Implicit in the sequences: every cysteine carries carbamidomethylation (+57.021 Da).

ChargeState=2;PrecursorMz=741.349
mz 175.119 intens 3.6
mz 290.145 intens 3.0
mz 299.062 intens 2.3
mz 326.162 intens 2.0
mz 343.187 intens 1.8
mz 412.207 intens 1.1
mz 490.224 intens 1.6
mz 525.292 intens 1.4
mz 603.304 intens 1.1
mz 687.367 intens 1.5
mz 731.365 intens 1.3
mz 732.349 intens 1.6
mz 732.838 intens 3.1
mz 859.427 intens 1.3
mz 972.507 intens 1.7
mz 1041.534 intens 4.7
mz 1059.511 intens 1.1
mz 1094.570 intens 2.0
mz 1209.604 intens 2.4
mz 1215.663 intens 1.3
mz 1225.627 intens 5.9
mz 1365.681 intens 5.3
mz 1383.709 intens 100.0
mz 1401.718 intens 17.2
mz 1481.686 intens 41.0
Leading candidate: WRS(ph)LQQLAEDR
Conf.: 0.99
Alternative assignments: none in contention
Formula: C60H97N20O22P
Calculated mass: 1480.6824 Da
Explained intensity: 36%
Bond coverage: 8 of 10
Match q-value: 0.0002
Annotation: y1 175.119, y2 290.145, y4 490.224, y5 603.304, y6 731.365, y7 859.427, y8 972.507, b2 343.187, y9-H3PO4 1041.534, b2-NH3 326.162, b3-H3PO4 412.207, b4-H3PO4 525.292, b9-H3PO4 1094.570, b10-H3PO4 1209.604, parent-H2O²⁺ 732.349, parent-NH3²⁺ 732.838, parent 1481.686

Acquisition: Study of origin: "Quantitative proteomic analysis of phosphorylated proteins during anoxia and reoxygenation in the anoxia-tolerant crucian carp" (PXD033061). Origin (species): Carassius carassius. The sample: material: brain; extract: phosphopeptides (TiO2 enrichment). Digestion: trypsin. MS instrument: Q Exactive.